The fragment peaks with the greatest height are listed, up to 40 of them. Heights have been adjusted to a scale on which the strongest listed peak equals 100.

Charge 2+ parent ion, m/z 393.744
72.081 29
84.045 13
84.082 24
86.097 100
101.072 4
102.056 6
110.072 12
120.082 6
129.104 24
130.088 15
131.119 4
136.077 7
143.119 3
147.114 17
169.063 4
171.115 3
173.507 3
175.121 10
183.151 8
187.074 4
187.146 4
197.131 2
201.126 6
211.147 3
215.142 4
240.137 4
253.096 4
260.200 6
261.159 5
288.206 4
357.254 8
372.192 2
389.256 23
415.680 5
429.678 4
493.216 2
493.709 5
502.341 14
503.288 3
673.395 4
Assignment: IGILENK, likely
Annotation:
72.081 29 ?
84.045 13 imm. E-H2O
84.082 24 imm. K-NH3
86.097 100 imm. L/I
101.072 4 ?
102.056 6 imm. E
110.072 12 ?
120.082 6 ?
129.104 24 y1-H2O
130.088 15 y1-NH3
131.119 4 ?
136.077 7 ?
143.119 3 a2
147.114 17 y1
169.063 4 ?
171.115 3 b2
173.507 3 ?
175.121 10 ?
183.151 8 ?
187.074 4 ?
187.146 4 ?
197.131 2 ?
201.126 6 ?
211.147 3 ?
215.142 4 ?
240.137 4 ?
253.096 4 ?
260.200 6 ?
261.159 5 y2
288.206 4 ?
357.254 8 ?
372.192 2 y3-H2O
389.256 23 ?
415.680 5 ?
429.678 4 ?
493.216 2 ?
493.709 5 ?
502.341 14 ?
503.288 3 y4
673.395 4 y6

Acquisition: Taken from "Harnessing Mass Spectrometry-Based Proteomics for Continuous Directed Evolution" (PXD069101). Sample organism: Saccharomyces cerevisiae. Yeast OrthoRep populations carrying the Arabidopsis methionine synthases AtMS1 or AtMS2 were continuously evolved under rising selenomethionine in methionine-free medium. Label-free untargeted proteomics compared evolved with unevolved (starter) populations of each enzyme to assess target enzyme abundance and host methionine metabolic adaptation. Conditions of this sample: method: nano C18 LC, Orbitrap Fusion DDA, label-free. Digested with trypsin. Fragmentation method: HCD.